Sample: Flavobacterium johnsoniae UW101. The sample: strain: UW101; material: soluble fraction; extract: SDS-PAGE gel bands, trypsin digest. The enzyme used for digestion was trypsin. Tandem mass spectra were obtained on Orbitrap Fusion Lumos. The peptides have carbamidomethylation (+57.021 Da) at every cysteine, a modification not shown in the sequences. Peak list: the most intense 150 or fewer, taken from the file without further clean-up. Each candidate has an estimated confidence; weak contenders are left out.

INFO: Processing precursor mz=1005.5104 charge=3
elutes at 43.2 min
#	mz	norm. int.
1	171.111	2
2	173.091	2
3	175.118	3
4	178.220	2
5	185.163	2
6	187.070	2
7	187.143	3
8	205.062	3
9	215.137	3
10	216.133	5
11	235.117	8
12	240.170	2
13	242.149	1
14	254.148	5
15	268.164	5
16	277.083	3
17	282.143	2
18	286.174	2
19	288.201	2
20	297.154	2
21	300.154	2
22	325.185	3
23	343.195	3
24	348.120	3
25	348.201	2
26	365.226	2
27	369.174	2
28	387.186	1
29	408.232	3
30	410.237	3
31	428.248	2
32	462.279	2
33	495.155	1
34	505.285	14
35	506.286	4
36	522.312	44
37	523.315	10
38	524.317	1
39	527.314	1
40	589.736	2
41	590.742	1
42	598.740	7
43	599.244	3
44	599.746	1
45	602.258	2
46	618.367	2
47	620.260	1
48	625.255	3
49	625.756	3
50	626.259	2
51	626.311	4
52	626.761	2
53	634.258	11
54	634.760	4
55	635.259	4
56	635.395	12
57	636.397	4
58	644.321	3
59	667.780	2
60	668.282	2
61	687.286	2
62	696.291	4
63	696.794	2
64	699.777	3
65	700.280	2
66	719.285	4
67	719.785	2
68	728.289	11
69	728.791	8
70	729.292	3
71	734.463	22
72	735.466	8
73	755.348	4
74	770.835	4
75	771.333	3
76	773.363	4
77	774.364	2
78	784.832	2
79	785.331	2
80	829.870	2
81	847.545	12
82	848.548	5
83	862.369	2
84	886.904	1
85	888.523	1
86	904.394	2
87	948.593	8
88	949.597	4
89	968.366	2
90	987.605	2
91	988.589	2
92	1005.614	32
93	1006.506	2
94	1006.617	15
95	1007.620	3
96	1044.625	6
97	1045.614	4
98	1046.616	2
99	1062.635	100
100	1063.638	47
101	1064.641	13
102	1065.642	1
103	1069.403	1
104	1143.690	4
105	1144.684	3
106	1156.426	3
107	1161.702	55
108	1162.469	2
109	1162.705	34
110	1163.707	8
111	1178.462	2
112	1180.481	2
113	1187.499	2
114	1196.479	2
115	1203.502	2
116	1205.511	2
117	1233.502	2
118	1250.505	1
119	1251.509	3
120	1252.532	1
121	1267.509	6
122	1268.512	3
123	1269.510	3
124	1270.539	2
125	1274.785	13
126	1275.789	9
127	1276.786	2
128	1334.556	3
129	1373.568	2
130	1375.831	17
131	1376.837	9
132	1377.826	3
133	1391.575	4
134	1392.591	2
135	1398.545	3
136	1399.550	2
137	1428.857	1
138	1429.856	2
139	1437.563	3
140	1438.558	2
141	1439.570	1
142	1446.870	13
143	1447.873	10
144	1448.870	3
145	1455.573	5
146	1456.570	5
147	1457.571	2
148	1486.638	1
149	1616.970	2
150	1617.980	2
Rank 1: EGISKEEM(ox)M(ox)EAMGIATLVGGTIVIPHLR (0.55); or EGISKEEMM(ox)EAM(ox)GIATLVGGTIVIPHLR (0.35); or EGISKEEM(ox)MEAM(ox)GIATLVGGTIVIPHLR (0.05)
Localization is not certain.
Protein: Alkylhydroperoxidase like protein, AhpD family (Fjoh_0284, A5FNA7)
Taxon: Flavobacterium johnsoniae
Observed mass: 3013.509 Da
Peak labels (first sequence): 175.118 y1, 288.201 y2, 522.312 y4, 635.395 y5, 734.463 y6, 847.545 y7, 948.593 y8, 1062.635 y10, 1161.702 y11, 1274.785 y12, 1375.831 y13, 1446.870 y14, 1616.970 y16, 187.070 b2, 300.154 b3, 387.186 b4, 644.321 b6, 773.363 b7, 1196.479 b10, 598.740 b10++, 1267.509 b11, 634.258 b11++, 1398.545 b12, 699.777 b12++, 1455.573 b13, 728.289 b13++, 784.832 b14++, 408.232 y3-NH3, 505.285 y4-NH3, 618.367 y5-NH3, 987.605 y9-H2O, 988.589 y9-NH3, 1044.625 y10-H2O, 1045.614 y10-NH3, 1143.690 y11-H2O, 1428.857 y14-H2O, 282.143 b3-H2O, 369.174 b4-H2O, 626.311 b6-H2O, 755.348 b7-H2O, 1178.462 b10-H2O, 589.736 b10-H2O++, 625.255 b11-H2O++, 1334.556 b12-CH4SO, 1391.575 b13-CH4SO, 1437.563 b13-H2O, 719.285 b13-H2O++, 171.111 internal GI, 173.091 internal AT, 187.143 internal TL-CO, 215.137 internal TL, 216.133 internal SK, 235.117 internal PH, 242.149 internal GIA, 268.164 internal IAT-H2O, 277.083 internal EM(ox), 286.174 internal IAT, 343.195 internal GIAT, 348.120 internal M(ox)EA, 348.201 internal IPH, 495.155 internal M(ox)M(ox)EA, 506.286 y4-NH3 iso1, 523.315 y4 iso1, 524.317 y4 iso2, 599.244 b10++ iso1, 599.746 b10++ iso2, 625.756 b11-H2O++ iso1, 626.259 b11-H2O++ iso2, 626.761 b11-H2O++ iso3, 634.760 b11++ iso1, 635.259 b11++ iso2, 636.397 y5 iso1, 700.280 b12++ iso1, 719.785 b13-H2O++ iso1, 728.791 b13++ iso1, 729.292 b13++ iso2, 735.466 y6 iso1, 774.364 b7 iso1, 785.331 b14++ iso1, 848.548 y7 iso1, 949.597 y8 iso1, 1046.616 y10-NH3 iso1, 1063.638 y10 iso1, 1064.641 y10 iso2, 1065.642 y10 iso3, 1144.684 y11-H2O iso1, 1162.705 y11 iso1, 1163.707 y11 iso2, 1268.512 b11 iso1, 1269.510 b11 iso2, 1275.789 y12 iso1, 1276.786 y12 iso2, 1376.837 y13 iso1, 1399.550 b12 iso1, 1429.856 y14-H2O iso1, 1438.558 b13-H2O iso1, 1439.570 b13-H2O iso2, 1447.873 y14 iso1, 1448.870 y14 iso2, 1456.570 b13 iso1, 1457.571 b13 iso2, 1617.980 y16 iso1